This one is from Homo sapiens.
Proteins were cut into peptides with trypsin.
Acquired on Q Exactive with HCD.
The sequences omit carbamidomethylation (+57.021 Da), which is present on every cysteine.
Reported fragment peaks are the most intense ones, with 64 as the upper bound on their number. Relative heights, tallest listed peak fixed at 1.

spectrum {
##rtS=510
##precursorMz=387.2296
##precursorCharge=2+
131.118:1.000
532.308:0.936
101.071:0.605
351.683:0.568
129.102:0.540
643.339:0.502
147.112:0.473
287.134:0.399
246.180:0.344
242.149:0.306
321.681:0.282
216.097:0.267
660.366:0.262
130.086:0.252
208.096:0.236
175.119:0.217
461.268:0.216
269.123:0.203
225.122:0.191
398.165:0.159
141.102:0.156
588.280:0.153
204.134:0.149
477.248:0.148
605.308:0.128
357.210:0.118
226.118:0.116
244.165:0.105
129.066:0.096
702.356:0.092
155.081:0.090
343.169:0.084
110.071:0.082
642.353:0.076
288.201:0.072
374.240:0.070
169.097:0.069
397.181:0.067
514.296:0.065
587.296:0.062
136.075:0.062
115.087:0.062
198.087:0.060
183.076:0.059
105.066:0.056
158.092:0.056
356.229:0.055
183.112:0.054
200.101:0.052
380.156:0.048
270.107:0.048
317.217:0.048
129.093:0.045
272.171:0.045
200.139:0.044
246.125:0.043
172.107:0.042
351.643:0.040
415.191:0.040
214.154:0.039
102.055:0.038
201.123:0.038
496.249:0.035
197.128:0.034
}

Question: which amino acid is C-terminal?
Lysine, written K.

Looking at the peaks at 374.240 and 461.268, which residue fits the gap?
With a residue mass of 87.032, serine (S) matches the gap of 87.028.

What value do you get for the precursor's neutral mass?
772.445 Da, obtained as 2 × (m/z − 1.00728).

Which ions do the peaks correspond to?
101.071 immonium Q, 129.102 y1-H2O, 130.086 y1-NH3, 147.112 y1, 214.154 a2, 225.122 b2-NH3, 242.149 b2, 246.180 y2, 269.123 int QAS-H2O, 287.134 int QAS, 321.681 y6-H2O^2, 356.229 y3-H2O, 357.210 y3-NH3, 374.240 y3, 415.191 int QASQ, 461.268 y4, 514.296 y5-H2O, 532.308 y5, 642.353 y6-H2O, 643.339 y6-NH3, 660.366 y6

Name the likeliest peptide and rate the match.
  LQASQVK - 99%